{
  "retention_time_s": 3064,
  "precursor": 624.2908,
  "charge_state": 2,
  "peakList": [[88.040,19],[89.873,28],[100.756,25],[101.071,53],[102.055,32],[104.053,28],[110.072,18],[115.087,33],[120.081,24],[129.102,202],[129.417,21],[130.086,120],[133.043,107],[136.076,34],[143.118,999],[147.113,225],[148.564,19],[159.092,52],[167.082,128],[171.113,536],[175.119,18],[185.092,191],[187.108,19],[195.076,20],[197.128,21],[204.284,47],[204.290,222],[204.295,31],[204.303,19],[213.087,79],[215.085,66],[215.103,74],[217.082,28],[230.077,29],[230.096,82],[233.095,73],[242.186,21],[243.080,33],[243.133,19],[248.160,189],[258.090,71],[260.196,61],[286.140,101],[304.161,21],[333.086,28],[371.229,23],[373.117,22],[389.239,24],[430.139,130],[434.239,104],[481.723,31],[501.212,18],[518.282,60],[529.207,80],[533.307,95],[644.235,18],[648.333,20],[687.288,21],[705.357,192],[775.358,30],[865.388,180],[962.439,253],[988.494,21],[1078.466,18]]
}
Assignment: AVDPC(cam)GDVWTK - firm, 99%
Monoisotopic mass: 1246.5652 Da
Matched intensity: 75%
Cleavages seen: 9 of 10
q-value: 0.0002
Fragment annotation:
mz,ion
88.040,immonium D
129.102,y1-18
130.086,y1-17
133.043,immonium C(cam)
143.118,a2
147.113,y1
159.092,immonium W
171.113,b2
185.092,int(DP-28)
187.108,int(VD-28)
213.087,int(DP)
215.103,int(VD)
230.096,int(PC(cam)-28)
248.160,y2
258.090,int(PC(cam))
286.140,b3
333.086,int(C(cam)GD)
373.117,int(DPC(cam))
430.139,int(DPC(cam)G)
434.239,y3
481.723,y8^2
529.207,int(PC(cam)GDV)
533.307,y4
648.333,y5
705.357,y6
865.388,y7
962.439,y8

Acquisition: Proteolysis was carried out with trypsin. The spectra were recorded on Q Exactive.